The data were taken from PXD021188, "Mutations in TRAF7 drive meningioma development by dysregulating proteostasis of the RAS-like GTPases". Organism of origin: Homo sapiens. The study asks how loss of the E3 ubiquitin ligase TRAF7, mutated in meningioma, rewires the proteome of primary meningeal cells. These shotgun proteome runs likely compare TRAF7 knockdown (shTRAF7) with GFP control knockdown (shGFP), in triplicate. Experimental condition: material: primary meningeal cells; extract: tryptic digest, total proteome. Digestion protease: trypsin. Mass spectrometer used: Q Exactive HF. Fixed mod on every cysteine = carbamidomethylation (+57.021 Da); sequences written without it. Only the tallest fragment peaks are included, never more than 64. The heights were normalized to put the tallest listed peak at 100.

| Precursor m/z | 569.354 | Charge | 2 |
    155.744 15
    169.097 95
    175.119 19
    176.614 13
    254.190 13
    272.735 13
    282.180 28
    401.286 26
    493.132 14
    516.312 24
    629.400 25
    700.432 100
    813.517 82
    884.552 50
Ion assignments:
175.119 y(1)+ +R
700.432 y(6)+
813.517 y(7)+ +L
169.097 b(2)+ +AP
Peptide call: APRLLQGARR
Assignment confidence: fairly high, 90%
Mods: none
Formula: C48H88N20O12
Monoisotopic mass: 1136.6891 Da
Cleavages seen: 4 of 9
Precursor neutral mass: 1136.693 Da